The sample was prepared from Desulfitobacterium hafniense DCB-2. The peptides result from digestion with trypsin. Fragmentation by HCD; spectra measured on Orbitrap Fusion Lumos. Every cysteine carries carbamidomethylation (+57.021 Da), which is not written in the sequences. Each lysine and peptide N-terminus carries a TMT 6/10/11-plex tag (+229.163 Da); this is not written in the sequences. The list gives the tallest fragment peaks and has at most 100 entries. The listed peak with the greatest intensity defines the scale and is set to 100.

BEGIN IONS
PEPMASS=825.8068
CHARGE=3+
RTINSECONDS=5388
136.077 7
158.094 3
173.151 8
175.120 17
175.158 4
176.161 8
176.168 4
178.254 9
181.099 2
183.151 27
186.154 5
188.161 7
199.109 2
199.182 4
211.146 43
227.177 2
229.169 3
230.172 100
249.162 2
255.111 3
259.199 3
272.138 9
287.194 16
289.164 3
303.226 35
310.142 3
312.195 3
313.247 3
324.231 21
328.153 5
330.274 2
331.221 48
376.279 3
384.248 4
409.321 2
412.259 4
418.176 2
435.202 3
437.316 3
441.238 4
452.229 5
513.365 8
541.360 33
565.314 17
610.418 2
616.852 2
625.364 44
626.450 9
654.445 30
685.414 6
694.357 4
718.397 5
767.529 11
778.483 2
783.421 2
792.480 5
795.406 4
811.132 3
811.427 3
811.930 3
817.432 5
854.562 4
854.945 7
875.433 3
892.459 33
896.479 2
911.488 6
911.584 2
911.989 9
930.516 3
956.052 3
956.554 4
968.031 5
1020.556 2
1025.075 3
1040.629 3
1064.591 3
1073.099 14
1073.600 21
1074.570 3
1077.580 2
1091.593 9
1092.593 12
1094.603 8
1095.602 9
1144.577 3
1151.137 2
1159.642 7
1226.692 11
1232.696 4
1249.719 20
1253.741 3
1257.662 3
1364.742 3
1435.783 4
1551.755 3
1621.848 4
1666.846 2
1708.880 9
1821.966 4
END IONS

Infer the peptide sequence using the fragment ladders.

Charge 3+ and m/z 825.8068 put the neutral mass of the precursor at 2474.399 Da.

y series, read from the C-terminus, beginning at water plus a proton (19.018):
y1 175.120: +156.102 = R
y2 289.164: +114.044 = N
y3 452.229: +163.065 = Y
y4 565.314: +113.085 = L/I
y5 694.357: +129.043 = E
y6 795.406: +101.049 = T
y7 892.459: +97.053 = P
y8 1249.719: +357.260 = K(+229.16)
y9 1364.742: +115.023 = D
y10 1435.783: +71.041 = A
y ion 1621.848: +186.065 = a gap that may be W, or A + D, or E + G (this step gives no order)
y ion 1708.880: +87.032 = S
y ion 1821.966: +113.086 = L/I
What remains between the final y ion and the whole peptide (MH+)? 653.44 = an open gap

b ions in order from the N-terminus, measured from a proton (1.007):
b1 331.221: +330.214 = T with the terminal +229.16
b3 541.360: +210.139 = a gap that may be L/I + P (this step gives no order)
b4 654.445: +113.085 = L/I
b5 767.529: +113.084 = L/I
b6 854.562: +87.033 = S
b7 911.584: +57.022 = G
b8 1040.629: +129.045 = E
b ion 1226.692: +186.063 = a gap that may be W, or A + D, or E + G (this step gives no order)

From these steps alone: T<210.139>LLSGEADKPTELYNR. L stands for leucine or isoleucine, which have the same mass.

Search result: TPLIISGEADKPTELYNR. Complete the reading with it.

- PL: calculated 210.137, observed 210.139
Peptide mass: 2474.379 Da (calculated).

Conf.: 99%
Annotation: 175.120 (y1) | 289.164 (y2) | 452.229 (y3) | 565.314 (y4) | 694.357 (y5) | 795.406 (y6) | 892.459 (y7) | 1249.719 (y8) | 625.364 (y8++) | 1364.742 (y9) | 1435.783 (y10) | 718.397 (y10++) | 1621.848 (y12) | 811.427 (y12++) | 1708.880 (y13) | 854.945 (y13++) | 1821.966 (y14) | 911.488 (y14++) | 968.031 (y15++) | 1073.099 (y17++) | 331.221 (b1) | 541.360 (b3) | 654.445 (b4) | 767.529 (b5) | 854.562 (b6) | 911.584 (b7) | 1040.629 (b8) | 1226.692 (b10) | 792.480 (b11++) | 956.052 (b14++) | 158.094 (y1-NH3) | 272.138 (y2-NH3) | 435.202 (y3-NH3) | 875.433 (y7-NH3) | 1232.696 (y8-NH3) | 616.852 (y8-NH3++) | 1064.591 (y17-NH3++) | 303.226 (a1) | 513.365 (a3) | 626.450 (a4) | 181.099 (internal PT-H2O) | 183.151 (internal PL-CO) | 199.109 (internal PT) | 199.182 (internal LI-CO) | 211.146 (internal PL) | 227.177 (internal LI) | 310.142 (internal PTE-H2O) | 324.231 (internal PLI) | 328.153 (internal PTE) | 437.316 (internal PLII) | 441.238 (internal PTEL) | 685.414 (internal KPTE) | 136.077 (imm Y) | 230.172 (cleaved tag) | 811.930 (y12++ isotope) | 911.989 (y14++ isotope) | 956.554 (b14++ isotope) | 1073.600 (y17++ isotope)